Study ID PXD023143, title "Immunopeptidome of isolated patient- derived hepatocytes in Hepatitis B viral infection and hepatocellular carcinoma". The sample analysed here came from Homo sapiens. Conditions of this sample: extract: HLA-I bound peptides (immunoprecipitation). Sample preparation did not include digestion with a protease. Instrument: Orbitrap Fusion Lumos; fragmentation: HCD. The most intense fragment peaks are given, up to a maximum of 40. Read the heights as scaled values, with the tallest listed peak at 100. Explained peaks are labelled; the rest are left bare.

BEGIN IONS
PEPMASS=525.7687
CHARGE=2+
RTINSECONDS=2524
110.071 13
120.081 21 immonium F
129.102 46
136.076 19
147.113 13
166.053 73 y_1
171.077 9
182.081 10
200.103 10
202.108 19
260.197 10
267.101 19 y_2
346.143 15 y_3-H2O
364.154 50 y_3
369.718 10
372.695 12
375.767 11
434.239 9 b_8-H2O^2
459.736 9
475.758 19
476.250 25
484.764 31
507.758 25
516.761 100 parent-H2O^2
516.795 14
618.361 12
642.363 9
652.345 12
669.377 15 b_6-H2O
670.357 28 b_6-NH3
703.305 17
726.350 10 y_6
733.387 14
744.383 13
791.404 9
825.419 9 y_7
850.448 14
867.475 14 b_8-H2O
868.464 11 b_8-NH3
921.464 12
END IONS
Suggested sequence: QPVKSFPTM[Oxidation]
Match probability: 99%
Monoisotopic mass: 1049.5216 Da
Backbone bonds with an ion: 5 of 8
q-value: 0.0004
Taxon: Homo sapiens
Residues the ladder does not order: Q1-P2, K4-F6